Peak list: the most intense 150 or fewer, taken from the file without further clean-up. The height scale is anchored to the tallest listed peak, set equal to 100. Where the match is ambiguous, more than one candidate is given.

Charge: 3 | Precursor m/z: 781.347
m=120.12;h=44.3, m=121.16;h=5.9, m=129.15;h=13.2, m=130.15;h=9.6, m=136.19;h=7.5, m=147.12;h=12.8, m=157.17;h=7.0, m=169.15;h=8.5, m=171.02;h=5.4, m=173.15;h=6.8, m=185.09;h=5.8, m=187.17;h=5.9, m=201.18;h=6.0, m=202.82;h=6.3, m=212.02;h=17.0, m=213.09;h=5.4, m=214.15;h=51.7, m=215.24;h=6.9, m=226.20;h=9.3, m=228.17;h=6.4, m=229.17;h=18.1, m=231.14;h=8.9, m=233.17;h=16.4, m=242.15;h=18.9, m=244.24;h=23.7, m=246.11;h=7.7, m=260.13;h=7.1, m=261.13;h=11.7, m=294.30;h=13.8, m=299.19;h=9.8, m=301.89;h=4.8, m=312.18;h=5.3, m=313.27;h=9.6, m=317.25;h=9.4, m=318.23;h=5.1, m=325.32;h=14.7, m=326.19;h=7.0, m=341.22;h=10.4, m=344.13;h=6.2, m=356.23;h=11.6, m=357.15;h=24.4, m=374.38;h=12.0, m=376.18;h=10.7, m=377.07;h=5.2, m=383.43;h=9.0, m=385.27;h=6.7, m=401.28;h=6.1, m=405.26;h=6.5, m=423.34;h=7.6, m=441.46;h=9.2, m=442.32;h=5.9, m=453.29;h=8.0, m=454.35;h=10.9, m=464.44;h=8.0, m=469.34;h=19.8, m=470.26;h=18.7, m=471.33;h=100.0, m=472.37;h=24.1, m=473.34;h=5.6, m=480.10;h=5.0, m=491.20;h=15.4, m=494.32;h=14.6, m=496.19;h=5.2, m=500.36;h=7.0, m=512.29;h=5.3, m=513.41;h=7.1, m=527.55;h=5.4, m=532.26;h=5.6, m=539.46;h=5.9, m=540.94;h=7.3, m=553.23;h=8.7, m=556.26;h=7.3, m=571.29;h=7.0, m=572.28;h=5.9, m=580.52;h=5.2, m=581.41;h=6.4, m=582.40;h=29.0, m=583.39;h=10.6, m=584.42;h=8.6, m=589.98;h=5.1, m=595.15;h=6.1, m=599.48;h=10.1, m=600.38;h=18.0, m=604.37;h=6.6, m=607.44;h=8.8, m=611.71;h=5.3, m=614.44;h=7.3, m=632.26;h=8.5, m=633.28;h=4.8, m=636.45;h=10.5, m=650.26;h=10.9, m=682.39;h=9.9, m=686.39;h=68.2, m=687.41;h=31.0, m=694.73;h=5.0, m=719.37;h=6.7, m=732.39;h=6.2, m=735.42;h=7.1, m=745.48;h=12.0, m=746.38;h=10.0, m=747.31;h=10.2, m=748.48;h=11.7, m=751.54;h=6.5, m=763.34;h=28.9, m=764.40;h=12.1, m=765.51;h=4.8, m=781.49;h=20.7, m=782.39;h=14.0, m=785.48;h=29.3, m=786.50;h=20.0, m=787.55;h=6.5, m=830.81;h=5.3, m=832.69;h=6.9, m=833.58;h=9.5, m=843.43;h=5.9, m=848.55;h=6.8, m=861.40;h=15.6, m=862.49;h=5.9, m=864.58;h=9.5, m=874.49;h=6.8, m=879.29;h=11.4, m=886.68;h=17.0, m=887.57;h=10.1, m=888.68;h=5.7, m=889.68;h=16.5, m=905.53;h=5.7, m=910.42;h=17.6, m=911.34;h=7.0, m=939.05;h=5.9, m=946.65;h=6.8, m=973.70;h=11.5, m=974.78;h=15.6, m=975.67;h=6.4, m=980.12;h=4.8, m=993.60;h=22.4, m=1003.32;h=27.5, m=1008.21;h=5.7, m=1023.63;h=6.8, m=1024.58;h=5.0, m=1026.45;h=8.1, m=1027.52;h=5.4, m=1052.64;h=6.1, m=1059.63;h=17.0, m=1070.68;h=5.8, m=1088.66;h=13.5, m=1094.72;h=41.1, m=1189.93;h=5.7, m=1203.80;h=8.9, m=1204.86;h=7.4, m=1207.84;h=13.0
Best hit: YS[Phospho]SC[Carbamidomethyl]STIFLDDSTVSQPNLK
Confidence: 0.55
Alternatives: YSSC[Carbamidomethyl]S[Phospho]TIFLDDSTVSQPNLK (0.20); YSS[Phospho]C[Carbamidomethyl]STIFLDDSTVSQPNLK (0.15); YSSC[Carbamidomethyl]ST[Phospho]IFLDDSTVSQPNLK (0.05)
Same sequence; the site is what is uncertain.
Protein: Cyclin-Y (CCNY, Q8ND76)
Location: 98-117
Taxon: Homo sapiens
Neutral mass: 2341.019 Da
Ion assignments under the best match: {"120.12": "Imm-F", "129.15": "y1-H2O", "147.12": "y1", "233.17": "b2-H3PO4", "260.13": "y2", "356.23": "y3-H2O", "374.38": "y3", "453.29": "y4-H2O", "471.33": "y4", "472.37": "y4 isotope", "480.10": "b4-H3PO4", "582.40": "y5-NH3", "583.39": "y5-NH3 isotope", "599.48": "y5", "636.45": "b11-H3PO4^2", "686.39": "y6", "687.41": "y6 isotope", "785.48": "y7", "861.40": "b7-H2O", "862.49": "b7-H2O isotope", "879.29": "b7", "886.68": "y8", "973.70": "y9", "1026.45": "b8", "1027.52": "b8 isotope", "1088.66": "y10", "1203.80": "y11", "1204.86": "y11 isotope"}

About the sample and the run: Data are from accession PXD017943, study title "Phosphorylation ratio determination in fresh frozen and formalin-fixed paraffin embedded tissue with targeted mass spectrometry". Sample origin: Homo sapiens. Recorded for this sample: material: fresh frozen brain tissue; clinical group: normal brain. Instrument for these spectra: Orbitrap Fusion Lumos. Fragment masses are of low resolution, good to about 0.5 m/z.